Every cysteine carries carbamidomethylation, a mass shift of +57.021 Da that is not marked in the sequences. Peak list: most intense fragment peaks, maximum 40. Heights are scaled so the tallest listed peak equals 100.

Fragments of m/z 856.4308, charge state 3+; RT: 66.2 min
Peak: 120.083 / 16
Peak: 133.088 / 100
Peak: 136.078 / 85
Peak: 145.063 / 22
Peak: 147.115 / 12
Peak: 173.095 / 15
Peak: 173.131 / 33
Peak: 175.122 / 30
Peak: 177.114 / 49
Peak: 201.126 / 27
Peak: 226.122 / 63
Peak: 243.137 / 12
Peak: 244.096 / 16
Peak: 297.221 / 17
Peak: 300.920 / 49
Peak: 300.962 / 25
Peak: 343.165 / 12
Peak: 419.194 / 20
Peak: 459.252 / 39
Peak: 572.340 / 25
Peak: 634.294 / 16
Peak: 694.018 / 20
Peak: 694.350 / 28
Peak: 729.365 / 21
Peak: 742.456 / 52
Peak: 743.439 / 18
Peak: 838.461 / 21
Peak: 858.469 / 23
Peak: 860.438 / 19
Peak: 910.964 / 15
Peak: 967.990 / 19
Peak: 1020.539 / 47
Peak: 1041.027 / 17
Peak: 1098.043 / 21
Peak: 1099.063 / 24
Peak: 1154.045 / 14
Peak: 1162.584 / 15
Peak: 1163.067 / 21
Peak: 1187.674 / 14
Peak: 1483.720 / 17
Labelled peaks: 175.122 [y1], 459.252 [y3], 572.340 [y4], 742.456 [y6], 1020.539 [y8], 1483.720 [y12], 860.438 [y14²⁺], 910.964 [y15²⁺], 1041.027 [y17²⁺], 1098.043 [y18²⁺], 1162.584 [y19²⁺], 145.063 [b1], 634.294 [b5], 1154.045 [y19-NH3²⁺], 226.122 [b2-H2O], 729.365 [b6-H2O], 343.165 [VEN internal], 120.083 [immonium F], 136.078 [immonium Y]
Top hit: [+43.0058]-TVENFLTHVENGYYDGLIFHR
Probability: 40%
Neutral mass: 2566.271 Da

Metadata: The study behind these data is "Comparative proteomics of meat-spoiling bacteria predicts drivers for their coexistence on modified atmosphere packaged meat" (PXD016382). Recorded for this sample: material: bacterial cells; medium: meat simulation medium; time: exponential growth phase. The digesting enzyme was trypsin. How were the spectra acquired? On Q Exactive HF-X, using HCD.